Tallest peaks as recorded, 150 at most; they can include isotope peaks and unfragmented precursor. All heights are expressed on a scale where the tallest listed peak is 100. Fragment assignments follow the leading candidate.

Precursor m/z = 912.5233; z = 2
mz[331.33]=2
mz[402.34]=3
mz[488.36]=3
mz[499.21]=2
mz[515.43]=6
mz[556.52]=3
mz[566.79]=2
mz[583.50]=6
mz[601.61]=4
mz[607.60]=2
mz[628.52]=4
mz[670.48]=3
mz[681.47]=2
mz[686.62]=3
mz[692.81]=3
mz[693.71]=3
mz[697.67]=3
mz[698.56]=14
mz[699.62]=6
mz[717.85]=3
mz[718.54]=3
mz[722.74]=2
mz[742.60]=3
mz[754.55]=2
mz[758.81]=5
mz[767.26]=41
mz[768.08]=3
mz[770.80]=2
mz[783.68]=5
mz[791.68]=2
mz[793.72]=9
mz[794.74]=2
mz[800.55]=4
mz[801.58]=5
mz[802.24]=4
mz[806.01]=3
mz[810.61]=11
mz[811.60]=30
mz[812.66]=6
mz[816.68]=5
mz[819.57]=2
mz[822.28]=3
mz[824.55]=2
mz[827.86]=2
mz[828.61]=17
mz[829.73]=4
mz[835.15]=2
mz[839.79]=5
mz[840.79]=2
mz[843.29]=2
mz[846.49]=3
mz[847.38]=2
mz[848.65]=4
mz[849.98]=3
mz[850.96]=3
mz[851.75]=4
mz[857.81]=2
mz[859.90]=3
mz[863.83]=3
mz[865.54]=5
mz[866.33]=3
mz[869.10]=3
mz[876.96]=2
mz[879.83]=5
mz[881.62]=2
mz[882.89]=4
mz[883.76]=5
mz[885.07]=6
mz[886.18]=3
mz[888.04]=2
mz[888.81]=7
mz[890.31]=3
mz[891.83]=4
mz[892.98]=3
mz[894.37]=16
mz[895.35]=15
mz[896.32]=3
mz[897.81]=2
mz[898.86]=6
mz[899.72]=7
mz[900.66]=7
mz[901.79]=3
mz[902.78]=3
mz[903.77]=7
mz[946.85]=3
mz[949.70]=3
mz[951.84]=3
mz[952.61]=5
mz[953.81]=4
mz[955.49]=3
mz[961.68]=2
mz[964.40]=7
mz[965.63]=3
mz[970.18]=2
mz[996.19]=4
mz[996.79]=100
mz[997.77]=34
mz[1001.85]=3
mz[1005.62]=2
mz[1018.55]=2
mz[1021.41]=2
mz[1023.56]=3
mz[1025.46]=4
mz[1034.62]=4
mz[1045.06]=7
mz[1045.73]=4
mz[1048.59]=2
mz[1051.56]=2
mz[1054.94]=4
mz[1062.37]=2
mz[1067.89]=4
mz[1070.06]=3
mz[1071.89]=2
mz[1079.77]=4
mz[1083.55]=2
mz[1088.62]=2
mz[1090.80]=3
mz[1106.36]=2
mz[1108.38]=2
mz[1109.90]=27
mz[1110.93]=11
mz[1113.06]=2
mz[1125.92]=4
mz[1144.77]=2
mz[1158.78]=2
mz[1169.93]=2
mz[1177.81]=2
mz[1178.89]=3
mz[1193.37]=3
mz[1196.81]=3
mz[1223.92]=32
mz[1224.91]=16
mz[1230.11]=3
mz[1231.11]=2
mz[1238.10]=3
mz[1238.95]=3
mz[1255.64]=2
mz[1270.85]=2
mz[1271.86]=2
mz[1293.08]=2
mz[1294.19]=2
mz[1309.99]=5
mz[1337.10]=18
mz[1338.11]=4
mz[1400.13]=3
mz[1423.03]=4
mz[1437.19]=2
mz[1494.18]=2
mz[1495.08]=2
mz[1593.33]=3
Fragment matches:
y3 +VGR 331.33
y4 +A 402.34
y5 +L 515.43
y6 +I 628.52
y7 +A 699.62
y9 +EA 899.72
y10 +P 996.79
y11 +L 1109.90
y12 +N 1223.92
y13 +L 1337.10
y15++ +PV 767.26
b5 488.36
b8 +LNL 828.61
b12 1196.81
b13 +I 1309.99
b14 +L 1423.03
b6-H2O 583.50
b7-NH3 698.56
b8-H2O 810.61
b8-NH3 811.60
b12-H2O 1178.89
b8-NH3 13C 812.66
b8 13C 829.73
y10 13C 997.77
y11 13C 1110.93
y12 13C 1224.91
y13 13C 1338.11
Suggested sequence: FGSPVLNLPEAAILAVGR (99%)
Error: +0.8 ppm
Stretches of unproven order: F1-S3, P4-V5, E10-A11, V16-R18

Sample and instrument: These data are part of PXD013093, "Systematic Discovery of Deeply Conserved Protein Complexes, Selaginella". Sample origin: Selaginella moellendorffii. Experimental condition: run type: fraction series; material: green tissue; extract: native protein extract, size exclusion chromatography; fraction: SEC fraction 05. Digest: trypsin. The instrument in this experiment was Orbitrap Fusion Lumos. Fragment masses are of low resolution, good to about 0.5 m/z.